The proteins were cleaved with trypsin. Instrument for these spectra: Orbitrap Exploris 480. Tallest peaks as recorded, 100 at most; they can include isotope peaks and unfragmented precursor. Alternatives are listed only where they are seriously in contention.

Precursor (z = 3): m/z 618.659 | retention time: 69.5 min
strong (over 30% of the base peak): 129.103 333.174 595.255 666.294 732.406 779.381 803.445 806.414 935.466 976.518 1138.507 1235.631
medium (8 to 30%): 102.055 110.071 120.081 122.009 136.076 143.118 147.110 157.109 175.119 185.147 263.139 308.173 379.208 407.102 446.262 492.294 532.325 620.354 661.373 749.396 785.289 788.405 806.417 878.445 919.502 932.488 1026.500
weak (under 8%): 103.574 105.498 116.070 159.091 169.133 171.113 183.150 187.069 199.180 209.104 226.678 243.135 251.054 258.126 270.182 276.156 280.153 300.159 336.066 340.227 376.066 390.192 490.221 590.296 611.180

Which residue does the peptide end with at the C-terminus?
Lysine (K).

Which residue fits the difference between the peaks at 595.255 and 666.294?
Observed 71.039, residue mass 71.037, matched to alanine (A).

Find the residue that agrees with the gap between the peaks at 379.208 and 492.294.
Gap: 113.086 | Match: leucine or isoleucine (L/I) | Residue mass: 113.084

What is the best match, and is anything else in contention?
VAHALQEGLGVIAC[Methylthio]IGEK
Est. probability: 0.99
Could also be: none found

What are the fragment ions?
102.055 [imm(E)]; 110.071 [imm(H)]; 129.103 [y1-18]; 143.118 [a2]; 171.113 [b2]; 209.104 [int(AH)]; 270.182 [int(LGV)]; 276.156 [y2]; 308.173 [b3]; 333.174 [y3]; 379.208 [b4]; 390.192 [y7^2+]; 446.262 [y4]; 492.294 [b5]; 595.255 [y5]; 620.354 [b6]; 666.294 [y6]; 749.396 [b7]; 779.381 [y7]; 788.405 [b8-18]; 806.414 [b8]; 878.445 [y8]; 919.502 [b9]; 935.466 [y9]; 976.518 [b10]
Probably mixed in: VGC[Methylthio]EAAEMLLR, 2+, precursor 619.29. Ions: 175.119 [y1]; 532.325 [y4]; 661.373 [y5]; 732.406 [y6]; 803.445 [y7]; 932.488 [y8]; 1138.507 [y10]